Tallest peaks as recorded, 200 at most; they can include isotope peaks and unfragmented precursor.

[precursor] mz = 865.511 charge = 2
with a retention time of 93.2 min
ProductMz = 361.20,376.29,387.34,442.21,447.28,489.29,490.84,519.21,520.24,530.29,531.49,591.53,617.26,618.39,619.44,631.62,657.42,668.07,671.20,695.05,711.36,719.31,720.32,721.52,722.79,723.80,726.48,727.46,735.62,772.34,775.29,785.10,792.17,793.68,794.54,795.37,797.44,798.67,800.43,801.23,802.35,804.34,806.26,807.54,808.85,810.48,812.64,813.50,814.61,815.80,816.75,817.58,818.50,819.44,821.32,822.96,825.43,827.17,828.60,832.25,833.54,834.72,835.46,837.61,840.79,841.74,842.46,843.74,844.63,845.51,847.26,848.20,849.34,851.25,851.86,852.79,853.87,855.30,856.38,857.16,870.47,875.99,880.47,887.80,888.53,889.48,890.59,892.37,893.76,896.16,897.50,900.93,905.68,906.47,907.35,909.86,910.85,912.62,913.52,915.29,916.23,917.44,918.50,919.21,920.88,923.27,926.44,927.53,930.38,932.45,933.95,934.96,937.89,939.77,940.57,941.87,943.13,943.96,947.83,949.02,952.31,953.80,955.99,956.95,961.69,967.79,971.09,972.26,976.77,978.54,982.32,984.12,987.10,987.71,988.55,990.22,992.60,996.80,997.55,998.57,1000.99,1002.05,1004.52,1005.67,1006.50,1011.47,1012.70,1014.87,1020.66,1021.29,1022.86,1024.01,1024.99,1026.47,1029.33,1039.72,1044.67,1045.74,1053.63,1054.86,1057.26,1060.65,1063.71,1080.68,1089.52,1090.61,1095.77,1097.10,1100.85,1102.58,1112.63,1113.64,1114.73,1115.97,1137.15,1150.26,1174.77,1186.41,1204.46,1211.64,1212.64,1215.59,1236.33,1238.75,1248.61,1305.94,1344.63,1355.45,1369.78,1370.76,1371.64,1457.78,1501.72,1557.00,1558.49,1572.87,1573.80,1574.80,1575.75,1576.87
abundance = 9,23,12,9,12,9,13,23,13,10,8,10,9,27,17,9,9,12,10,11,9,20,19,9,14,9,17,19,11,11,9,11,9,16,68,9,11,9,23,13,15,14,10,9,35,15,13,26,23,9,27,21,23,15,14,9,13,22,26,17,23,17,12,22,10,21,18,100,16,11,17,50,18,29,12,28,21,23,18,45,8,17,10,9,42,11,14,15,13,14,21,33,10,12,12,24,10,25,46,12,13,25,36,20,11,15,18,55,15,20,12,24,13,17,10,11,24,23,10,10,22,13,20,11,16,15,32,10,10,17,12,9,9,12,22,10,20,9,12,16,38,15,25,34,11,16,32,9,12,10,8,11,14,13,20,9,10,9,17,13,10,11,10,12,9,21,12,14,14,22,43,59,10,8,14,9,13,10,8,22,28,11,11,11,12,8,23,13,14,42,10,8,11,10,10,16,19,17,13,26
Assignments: 387.34 y3 +LVR | 726.48 y6 +PLE | 813.50 y7 +S | 912.62 y8 +V | 1112.63 y10 +TV | 1211.64 y11 +V | 1369.78 y13 +GT | 361.20 b1 +[TMT6plex]-M | 519.21 b3 +GT | 618.39 b4 +V | 719.31 b5 +T | 818.50 b6 +V | 917.44 b7 +V | 1004.52 b8 +S | 800.43 b6-H2O | 819.44 b6 isotope
Top hit: [TMT6plex]-MGTVTVVSPLELVR (prob. 90%)
Modified residues: a TMT 6/10/11-plex tag on the N-terminus | Formula: C74[13C]4H137N18[15N]O22S | Intensity explained: 10% | Cleavages seen: 8 of 13 | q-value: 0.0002 | Source protein: Mitochondrial glutathione transporter SLC25A39 (Slc25a39, Q9D8K8) | Taxon: Mus musculus | Order not fixed by the main ion series: G2-T3, P9-E11, L12-R14

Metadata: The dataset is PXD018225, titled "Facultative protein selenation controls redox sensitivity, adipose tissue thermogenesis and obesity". The sample was obtained from Mus musculus. Protease used: trypsin. Acquisition: CID on LTQ Orbitrap Velos. Fragment tolerance: 0.5 m/z.